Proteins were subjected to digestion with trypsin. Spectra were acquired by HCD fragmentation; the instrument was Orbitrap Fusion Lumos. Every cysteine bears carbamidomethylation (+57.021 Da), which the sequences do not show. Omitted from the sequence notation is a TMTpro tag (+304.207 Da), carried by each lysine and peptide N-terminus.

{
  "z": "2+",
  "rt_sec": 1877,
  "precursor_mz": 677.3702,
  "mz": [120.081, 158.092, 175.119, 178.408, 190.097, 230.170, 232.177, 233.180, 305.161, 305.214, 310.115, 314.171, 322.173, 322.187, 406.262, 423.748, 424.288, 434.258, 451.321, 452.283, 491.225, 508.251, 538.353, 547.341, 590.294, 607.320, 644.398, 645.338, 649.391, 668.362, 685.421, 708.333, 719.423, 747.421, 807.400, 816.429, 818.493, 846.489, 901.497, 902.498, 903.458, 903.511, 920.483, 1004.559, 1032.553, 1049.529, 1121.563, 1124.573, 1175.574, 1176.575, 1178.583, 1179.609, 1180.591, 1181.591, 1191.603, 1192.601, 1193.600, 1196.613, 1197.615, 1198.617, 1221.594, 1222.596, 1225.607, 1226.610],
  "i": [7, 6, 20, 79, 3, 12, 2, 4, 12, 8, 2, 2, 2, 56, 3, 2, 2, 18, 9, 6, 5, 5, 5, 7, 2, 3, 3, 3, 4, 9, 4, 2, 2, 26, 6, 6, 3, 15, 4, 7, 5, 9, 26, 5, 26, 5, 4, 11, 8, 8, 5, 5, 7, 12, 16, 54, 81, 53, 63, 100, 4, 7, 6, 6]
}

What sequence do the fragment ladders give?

The precursor ion at m/z 677.3702 carries charge 2+, so its neutral mass is 1352.726 Da.

Take water plus a proton (19.018) as the start and read the y series from the C-terminus:
y1 175.119: +156.101 = R
y2 322.187: +147.068 = F
y? 508.251: +186.064 = a gap that may be W, or A + D, or E + G (this step gives no order)
y? 607.320: +99.069 = V
y? 807.400: +200.080 = a gap that may be A + E (this step gives no order)
y? 920.483: +113.083 = L/I
Remaining mass between the last y ion and MH+: 433.25 = E with the terminal +304.21

From a start of one proton (1.007), the b ions read from the N-terminal end:
b1 434.258: +433.251 = E with the terminal +304.21
b2 547.341: +113.083 = L/I
b4 747.421: +200.080 = a gap that may be A + E (this step gives no order)
b5 846.489: +99.068 = V
b6 903.511: +57.022 = G
b7 1032.553: +129.042 = E
Taking water and the last b ion from MH+ leaves 303.17 = a gap that may be F + R (this step gives no order)

That gives EL(200.080 Da)VGEFR; these steps do not settle the rest. Mass does not tell L from I, so L stands for either.

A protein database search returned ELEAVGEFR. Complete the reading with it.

EA accounts for the 200.080 gap (calc. 200.080).
Calculated mass 1352.726 Da; observed 1352.726 Da.

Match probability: 99%
Assignments: 322.187 -> y2, 1032.553 -> b7, 747.421 -> b4, 920.483 -> y8, 175.119 -> y1, 434.258 -> b1, 846.489 -> b5, 305.161 -> y2-NH3, 903.511 -> b6, 668.362 -> p-H2O 2+, 305.214 -> tag ion, 120.081 -> imm F, 547.341 -> b2, 158.092 -> y1-NH3, 807.400 -> y7, 491.225 -> y4-NH3, 1004.559 -> a7, 903.458 -> y8-NH3, 508.251 -> y4, 406.262 -> a1, 607.320 -> y5, 818.493 -> a5, 590.294 -> y5-NH3, 314.171 -> int. LEA, 719.423 -> a4